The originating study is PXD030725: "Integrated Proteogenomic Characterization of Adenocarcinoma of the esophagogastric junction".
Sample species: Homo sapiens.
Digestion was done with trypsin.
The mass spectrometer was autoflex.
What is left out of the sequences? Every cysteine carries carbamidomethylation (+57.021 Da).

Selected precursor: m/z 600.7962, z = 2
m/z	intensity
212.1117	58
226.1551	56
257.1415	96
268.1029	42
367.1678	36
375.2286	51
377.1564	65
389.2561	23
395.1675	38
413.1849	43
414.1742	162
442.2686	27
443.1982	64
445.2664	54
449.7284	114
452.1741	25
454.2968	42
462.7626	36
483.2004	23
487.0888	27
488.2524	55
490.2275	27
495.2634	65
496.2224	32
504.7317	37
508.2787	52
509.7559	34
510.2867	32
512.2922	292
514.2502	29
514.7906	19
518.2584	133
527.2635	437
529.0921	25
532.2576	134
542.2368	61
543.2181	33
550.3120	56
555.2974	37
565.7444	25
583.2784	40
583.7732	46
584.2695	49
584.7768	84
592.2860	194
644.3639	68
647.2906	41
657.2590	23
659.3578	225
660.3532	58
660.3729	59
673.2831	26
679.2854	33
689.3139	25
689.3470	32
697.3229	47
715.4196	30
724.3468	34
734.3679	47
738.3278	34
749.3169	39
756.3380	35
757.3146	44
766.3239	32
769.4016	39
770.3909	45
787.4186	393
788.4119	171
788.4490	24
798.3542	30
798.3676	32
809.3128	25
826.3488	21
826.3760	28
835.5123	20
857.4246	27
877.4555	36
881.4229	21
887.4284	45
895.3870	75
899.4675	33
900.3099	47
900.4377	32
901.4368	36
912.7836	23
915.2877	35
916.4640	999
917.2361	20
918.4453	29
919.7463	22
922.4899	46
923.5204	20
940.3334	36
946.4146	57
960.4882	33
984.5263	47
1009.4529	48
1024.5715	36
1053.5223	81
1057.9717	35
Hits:
  FHEQFHSLR: 99%
Monoisotopic mass: 1199.5836 Da | Precursor mass error: -4.8 ppm | Share of listed intensity explained: 55% | Cleavages seen: 6 of 8 | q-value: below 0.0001 | Source protein: Huntingtin-interacting protein 1-related protein (HIP1R, O75146) | Residues: 253-261 | Species: Homo sapiens | Observed mass: 1199.578 Da
Assignments: 375.23 [y3]; 512.29 [y4]; 659.36 [y5]; 787.42 [y6]; 916.46 [y7]; 1053.52 [y8]; 527.26 [y8^2]; 414.17 [b3]; 542.24 [b4]; 689.31 [b5]; 826.38 [b6]; 495.26 [y4-NH3]; 769.40 [y6-H2O]; 770.39 [y6-NH3]; 449.73 [y7-H2O^2]; 518.26 [y8-H2O^2]; 895.39 [b7-H2O]; 1009.45 [b8-NH3]; 504.73 [b8-H2O^2]; 257.14 [a2]; 798.37 [a6]; 592.29 [precursor-NH3^2]; 377.16 [internal-HEQ-H2O]; 395.17 [internal-HEQ]